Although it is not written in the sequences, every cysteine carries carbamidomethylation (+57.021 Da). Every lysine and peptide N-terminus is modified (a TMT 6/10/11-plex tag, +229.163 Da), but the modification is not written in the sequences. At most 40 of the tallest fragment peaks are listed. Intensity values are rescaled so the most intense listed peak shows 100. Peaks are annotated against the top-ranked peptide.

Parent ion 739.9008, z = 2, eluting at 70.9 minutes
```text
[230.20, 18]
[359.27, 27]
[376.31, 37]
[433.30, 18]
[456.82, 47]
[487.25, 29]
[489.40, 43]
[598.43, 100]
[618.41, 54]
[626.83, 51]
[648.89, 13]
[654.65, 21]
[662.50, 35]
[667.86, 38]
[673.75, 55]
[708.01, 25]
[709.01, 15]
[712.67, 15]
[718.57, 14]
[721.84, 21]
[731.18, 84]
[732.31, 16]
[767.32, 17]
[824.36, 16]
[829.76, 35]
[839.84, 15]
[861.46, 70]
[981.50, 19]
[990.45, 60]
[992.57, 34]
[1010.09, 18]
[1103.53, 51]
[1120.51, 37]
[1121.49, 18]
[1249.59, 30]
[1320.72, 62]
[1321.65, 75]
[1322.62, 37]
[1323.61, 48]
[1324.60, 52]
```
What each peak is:
- y1 +K, 376.31
- y2 +L, 489.40
- y3 +E, 618.41
- y6 +MNE, 992.57
- y7 +Q, 1120.51
- b1 +E, 359.27
- b2 +Q, 487.25
- b6, 990.45
- b7 +L, 1103.53
- y5 or b5, 861.46
- parent-H2O 2+, 731.18
- y7 isotope, 1121.49
Candidate: EQMNEELK
ID confidence: 0.99
Formula: C57[13C]8H109N13[15N]2O21S
Precursor mass error: +1.2 ppm
Intensity explained: 37%
Taxon: Mus musculus
Neutral mass: 1477.787 Da

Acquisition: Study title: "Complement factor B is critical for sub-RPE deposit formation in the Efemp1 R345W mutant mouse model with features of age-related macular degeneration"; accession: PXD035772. Organism of origin: Mus musculus. Proteins were digested with trypsin. Spectra from Orbitrap Fusion Lumos, fragmentation method CID. Fragment tolerance: 0.5 m/z.